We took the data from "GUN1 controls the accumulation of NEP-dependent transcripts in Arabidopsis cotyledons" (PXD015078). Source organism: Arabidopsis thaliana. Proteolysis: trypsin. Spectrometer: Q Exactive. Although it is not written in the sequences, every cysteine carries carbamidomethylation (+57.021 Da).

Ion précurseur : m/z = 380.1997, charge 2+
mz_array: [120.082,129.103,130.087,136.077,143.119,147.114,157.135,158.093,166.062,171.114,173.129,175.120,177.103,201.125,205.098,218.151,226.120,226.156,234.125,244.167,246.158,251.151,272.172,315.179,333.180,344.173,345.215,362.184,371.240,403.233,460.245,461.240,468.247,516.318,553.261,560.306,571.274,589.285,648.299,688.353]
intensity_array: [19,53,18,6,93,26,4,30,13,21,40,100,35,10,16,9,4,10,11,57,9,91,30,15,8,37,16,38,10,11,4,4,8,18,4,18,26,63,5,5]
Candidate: AVEDTPK (confidence 99%)
PTMs: none | Chemical formula: C32H54N8O13 | Error: +5.0 ppm | Cleavages seen: 6 of 6 | Order not shown by the fragments: none
What each peak is: y1-H2O at 129.103, y1-NH3 at 130.087, a2 at 143.119, y1 at 147.114, b2 at 171.114, y2-H2O at 226.156, y2 at 244.167, y3 at 345.215, y4 at 460.245, y5-H2O at 571.274, y5 at 589.285, y6 at 688.353